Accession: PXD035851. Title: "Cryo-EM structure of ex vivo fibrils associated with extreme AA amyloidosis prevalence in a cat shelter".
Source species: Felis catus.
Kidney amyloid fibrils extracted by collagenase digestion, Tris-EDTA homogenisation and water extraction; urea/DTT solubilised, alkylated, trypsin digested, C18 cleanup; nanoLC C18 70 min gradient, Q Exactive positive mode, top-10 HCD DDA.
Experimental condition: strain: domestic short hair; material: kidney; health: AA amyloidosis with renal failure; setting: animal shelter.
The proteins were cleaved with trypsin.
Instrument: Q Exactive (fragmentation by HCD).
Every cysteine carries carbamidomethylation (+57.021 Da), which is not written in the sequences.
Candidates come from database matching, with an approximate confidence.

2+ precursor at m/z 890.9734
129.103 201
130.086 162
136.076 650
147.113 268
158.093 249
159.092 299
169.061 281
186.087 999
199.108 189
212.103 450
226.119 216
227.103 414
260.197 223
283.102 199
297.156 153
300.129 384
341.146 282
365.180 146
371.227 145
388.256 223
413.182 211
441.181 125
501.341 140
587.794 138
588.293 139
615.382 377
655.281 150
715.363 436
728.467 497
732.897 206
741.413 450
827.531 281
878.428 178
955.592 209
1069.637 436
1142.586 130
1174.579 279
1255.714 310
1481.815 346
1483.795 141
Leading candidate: NANPEWNQVINLQIK [firm, 99%]
Mods: none; Formula: C79H125N23O24; Precursor error: +3.1 ppm; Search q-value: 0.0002; Source protein: C2 domain-containing protein (MYOF, A0ABI7XJ63); Position in protein: 416-430; Protein's organism: Felis catus; Measured neutral mass: 1779.932 Da; Order not fixed by the main ion series: N1-A2, P4-E5
Peak identities:
129.103: y1-H2O
130.086: y1-NH3
147.113: y1
158.093: a2
159.092: immonium W
169.061: b2-NH3
186.087: b2
199.108: int PE-CO
212.103: int NP
227.103: int PE
260.197: y2
283.102: b3-NH3
300.129: b3
341.146: int NPE
371.227: y3-NH3
388.256: y3
413.182: int PEW
501.341: y4
615.382: y5
655.281: int PEWNQ
728.467: y6
732.897: y12-NH3++
741.413: y12++
827.531: y7
955.592: y8
1069.637: y9
1255.714: y10
1481.815: y12